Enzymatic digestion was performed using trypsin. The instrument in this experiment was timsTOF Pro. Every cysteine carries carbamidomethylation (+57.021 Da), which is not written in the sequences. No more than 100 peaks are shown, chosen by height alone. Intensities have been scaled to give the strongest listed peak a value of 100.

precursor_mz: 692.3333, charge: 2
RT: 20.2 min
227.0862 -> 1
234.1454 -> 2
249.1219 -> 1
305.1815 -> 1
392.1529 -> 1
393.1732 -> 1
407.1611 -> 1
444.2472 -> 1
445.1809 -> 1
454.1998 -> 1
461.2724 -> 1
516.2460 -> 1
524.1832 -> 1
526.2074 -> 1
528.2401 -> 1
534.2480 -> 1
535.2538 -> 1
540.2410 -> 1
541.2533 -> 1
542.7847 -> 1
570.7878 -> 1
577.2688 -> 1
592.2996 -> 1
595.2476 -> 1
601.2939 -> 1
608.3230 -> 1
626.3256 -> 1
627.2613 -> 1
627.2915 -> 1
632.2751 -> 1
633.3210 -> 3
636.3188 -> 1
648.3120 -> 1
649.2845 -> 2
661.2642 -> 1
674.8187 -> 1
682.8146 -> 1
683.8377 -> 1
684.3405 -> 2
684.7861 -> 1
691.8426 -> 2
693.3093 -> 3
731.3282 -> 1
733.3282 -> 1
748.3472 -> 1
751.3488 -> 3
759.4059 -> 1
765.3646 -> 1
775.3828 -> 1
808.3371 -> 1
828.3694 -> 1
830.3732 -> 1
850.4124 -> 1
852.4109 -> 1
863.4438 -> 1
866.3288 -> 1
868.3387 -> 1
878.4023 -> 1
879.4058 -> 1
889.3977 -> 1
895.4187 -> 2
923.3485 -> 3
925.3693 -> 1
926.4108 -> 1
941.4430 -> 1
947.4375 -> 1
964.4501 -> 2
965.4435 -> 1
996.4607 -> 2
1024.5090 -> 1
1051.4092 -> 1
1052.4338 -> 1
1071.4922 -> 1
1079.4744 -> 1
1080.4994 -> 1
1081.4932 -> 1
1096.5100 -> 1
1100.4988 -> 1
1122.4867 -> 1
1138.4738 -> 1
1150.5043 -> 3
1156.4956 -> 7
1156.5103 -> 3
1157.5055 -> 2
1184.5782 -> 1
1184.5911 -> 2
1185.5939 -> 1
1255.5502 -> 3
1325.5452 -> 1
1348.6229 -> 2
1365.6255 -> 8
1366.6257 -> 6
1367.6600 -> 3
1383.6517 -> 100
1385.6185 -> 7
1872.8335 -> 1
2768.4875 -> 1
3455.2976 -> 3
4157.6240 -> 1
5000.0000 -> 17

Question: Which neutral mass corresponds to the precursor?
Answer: Take the m/z, subtract 1.00728, multiply what remains by 2, and you get 1382.652 Da.

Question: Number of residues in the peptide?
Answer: Number of residues: 12.

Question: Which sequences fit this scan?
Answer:
1. KVCTFDVNDASK	very strong, 99%

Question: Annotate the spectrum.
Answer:
1383.6517	precursor
1156.4956	y10
1255.5502	y11
1150.5043	b10
751.3488	b6
633.3210	y6
1157.5055	y10 13C
964.4501	b8
895.4187	y8
996.4607	y9
234.1454	y2
748.3472	y7
878.4023	y8-NH3
305.1815	y3
879.4058	y8-NH3 13C
1138.4738	y10-H2O
733.3282	b6-H2O
636.3188	b5
1079.4744	b9
731.3282	y7-NH3
516.2460	y5-H2O
534.2480	y5
850.4124	b7
947.4375	b8-NH3
540.2410	b9 2+
608.3230	a5

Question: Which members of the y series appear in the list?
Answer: y2, y3, y5, y6, y7, y8, y9, y10 and y11.

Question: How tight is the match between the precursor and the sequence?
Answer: The computed m/z is 692.3323; the error is therefore +1.5 ppm.

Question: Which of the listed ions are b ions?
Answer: b5, b6, b7, b8, b9 and b10.